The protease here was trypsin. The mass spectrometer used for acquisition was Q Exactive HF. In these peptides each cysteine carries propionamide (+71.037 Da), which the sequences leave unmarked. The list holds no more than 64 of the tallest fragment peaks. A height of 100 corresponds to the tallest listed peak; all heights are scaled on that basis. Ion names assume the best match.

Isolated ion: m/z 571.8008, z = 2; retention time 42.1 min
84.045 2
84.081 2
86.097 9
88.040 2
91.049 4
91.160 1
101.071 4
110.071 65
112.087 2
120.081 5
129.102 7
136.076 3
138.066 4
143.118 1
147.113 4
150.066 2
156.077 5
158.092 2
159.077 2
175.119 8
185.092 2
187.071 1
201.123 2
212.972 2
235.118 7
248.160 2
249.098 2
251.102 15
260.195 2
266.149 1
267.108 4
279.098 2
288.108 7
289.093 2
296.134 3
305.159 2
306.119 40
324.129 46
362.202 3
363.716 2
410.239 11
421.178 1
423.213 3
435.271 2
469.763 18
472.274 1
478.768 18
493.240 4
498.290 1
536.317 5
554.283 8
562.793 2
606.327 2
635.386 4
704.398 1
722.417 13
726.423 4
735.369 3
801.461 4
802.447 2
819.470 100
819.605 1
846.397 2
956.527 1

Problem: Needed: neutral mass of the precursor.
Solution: Take the m/z, subtract 1.00728, multiply what remains by 2, and you get 1141.587 Da.

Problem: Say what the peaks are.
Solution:
84.045: E-H2O immonium
86.097: L/I immonium
110.071: H immonium
112.087: R-NH3 immonium
120.081: F immonium
158.092: y1-NH3
159.077: a2
175.119: y1
185.092: PS internal
187.071: b2
201.123: VT internal
235.118: HP internal
249.098: EH-H2O internal
267.108: EH internal
296.134: a3
305.159: y2-NH3
306.119: b3-H2O
324.129: b3
410.239: y7 2+
421.178: b4
435.271: y3
469.763: y8-H2O 2+
478.768: y8 2+
498.290: PSVTL internal
536.317: y4
562.793: prec-H2O 2+
635.386: y5
722.417: y6
801.461: y7-H2O
802.447: y7-NH3
819.470: y7
956.527: y8

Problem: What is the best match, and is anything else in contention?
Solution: GEHPSVTLFR, very high

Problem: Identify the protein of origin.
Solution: N-acyl-aliphatic-L-amino acid amidohydrolase (ACY1, F6REA4), residues 8 to 17.